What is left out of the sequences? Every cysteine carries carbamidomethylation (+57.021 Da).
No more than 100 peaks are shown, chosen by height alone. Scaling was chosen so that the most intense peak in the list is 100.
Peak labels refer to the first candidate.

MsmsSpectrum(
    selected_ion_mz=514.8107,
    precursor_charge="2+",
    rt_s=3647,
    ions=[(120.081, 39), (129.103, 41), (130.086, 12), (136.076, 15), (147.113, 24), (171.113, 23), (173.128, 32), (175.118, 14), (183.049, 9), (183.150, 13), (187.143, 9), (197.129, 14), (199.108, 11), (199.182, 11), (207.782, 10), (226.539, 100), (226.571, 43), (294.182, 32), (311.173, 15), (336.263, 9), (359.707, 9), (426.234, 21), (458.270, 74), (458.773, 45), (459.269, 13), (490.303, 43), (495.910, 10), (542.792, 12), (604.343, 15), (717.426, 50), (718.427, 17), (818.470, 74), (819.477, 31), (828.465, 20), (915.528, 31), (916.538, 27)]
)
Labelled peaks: 147.113 (y1 +K); 294.182 (y2 +F); 490.303 (y4 +PV); 604.343 (y5 +N); 717.426 (y6 +L); 818.470 (y7 +T); 915.528 (y8 +P); 458.270 (y8(2+)); 129.103 (y1-H2O); 130.086 (y1-NH3); 183.150 (a2); 171.113 (int. PT-CO); 197.129 (int. PV); 199.108 (int. PT); 311.173 (int. NPV); 426.234 (int. PTLN); 120.081 (imm. F); 458.773 (y8(2+)+i); 718.427 (y6+i); 819.477 (y7+i); 916.538 (y8+i)
Top hit: IPTLNPVFK
Certainty: 99%
Modifications: none
Elemental formula: C50H81N11O12
Theoretical neutral mass: 1027.6066 Da
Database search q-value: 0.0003
Protein match: acetyl-CoA C-acetyltransferase (FOMPIDRAFT_1025840, S8DPX5)
Precursor neutral mass: 1027.607 Da
Order not fixed by the main ion series: P6-V7

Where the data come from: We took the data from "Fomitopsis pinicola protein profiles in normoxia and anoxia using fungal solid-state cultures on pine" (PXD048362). Organism: Fomitopsis pinicola. The protease here was trypsin. Instrument = Orbitrap Exploris 480.